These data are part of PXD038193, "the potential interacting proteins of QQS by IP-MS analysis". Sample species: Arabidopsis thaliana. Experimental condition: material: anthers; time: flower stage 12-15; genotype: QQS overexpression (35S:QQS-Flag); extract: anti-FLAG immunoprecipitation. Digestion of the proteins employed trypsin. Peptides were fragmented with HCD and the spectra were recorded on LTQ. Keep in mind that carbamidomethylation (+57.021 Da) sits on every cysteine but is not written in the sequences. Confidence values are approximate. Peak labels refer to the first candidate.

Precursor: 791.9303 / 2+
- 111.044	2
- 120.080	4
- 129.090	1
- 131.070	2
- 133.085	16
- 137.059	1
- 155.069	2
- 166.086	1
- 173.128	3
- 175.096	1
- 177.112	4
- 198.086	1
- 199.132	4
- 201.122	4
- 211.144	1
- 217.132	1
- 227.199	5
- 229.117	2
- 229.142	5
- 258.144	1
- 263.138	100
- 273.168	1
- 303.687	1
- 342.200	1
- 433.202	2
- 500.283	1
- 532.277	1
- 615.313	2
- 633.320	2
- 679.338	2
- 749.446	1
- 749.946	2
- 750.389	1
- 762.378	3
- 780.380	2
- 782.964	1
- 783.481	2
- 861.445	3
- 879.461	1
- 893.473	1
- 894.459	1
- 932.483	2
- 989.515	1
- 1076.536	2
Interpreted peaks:
120.080 → imm. F
166.086 → y1
173.128 → a2
201.122 → b2
211.144 → int IP
229.117 → int LD
258.144 → b3
263.138 → y2
500.283 → b5-H2O
615.313 → b6-H2O
633.320 → b6
762.378 → b7-H2O
861.445 → b8-H2O
879.461 → b8
932.483 → b9-H2O
1076.536 → b11-H2O
Assignment: TVGFLDFVAGSLIPF (very high, 99%)
Molecular formula: C78H115N15O20
Explained intensity: 66%
Measured neutral mass: 1581.846 Da
Residues whose order the peaks leave open: T1-V2, F4-D6, F7-V8, A9-I13